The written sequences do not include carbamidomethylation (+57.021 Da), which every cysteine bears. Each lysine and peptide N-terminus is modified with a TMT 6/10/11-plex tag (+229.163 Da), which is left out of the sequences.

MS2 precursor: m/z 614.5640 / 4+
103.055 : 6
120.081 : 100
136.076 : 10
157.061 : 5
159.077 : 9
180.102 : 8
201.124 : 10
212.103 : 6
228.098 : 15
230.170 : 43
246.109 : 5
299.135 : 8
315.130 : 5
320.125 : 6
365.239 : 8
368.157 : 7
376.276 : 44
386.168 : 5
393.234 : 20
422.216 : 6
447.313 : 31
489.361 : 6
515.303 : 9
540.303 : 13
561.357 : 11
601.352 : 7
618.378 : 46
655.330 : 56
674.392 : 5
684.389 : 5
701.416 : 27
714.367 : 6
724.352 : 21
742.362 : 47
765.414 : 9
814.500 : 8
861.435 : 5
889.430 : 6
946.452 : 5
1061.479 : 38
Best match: YFDSFGDLSSASAIM(ox)GNAK (confident)
Modified residues: oxidation on M15
Chemical formula: C103[13C]8H169N23[15N]2O35S
Calculated mass: 2454.2143 Da
Bonds covered: 12 of 18
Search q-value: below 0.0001
Order not fixed by the main ion series: L8-I14
Ions assigned:
120.08 → immonium F
655.33 → b(3)
742.36 → b(4)
618.38 → y(4)
376.28 → y(1)
230.17 → whole tag
1061.48 → b(7)
447.31 → y(2)
701.42 → y(5)-CH4SO
724.35 → b(4)-H2O
393.23 → b(1)
228.10 → internal SSA-H2O
540.30 → b(2)
561.36 → y(3)
201.12 → internal LS
136.08 → immonium Y
765.41 → y(5)
159.08 → internal SA
814.50 → y(6)-CH4SO
365.24 → a(1)
601.35 → y(4)-NH3
320.13 → internal FGD
714.37 → a(4)
889.43 → b(5)
861.44 → a(5)
246.11 → internal SSA
946.45 → b(6)

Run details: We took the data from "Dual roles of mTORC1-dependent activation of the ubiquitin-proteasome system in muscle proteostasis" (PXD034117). Sample: Mus musculus. Conditions of this sample: material: skeletal muscle. The enzyme used for digestion was trypsin. The mass spectrometer used for acquisition was Q Exactive HF.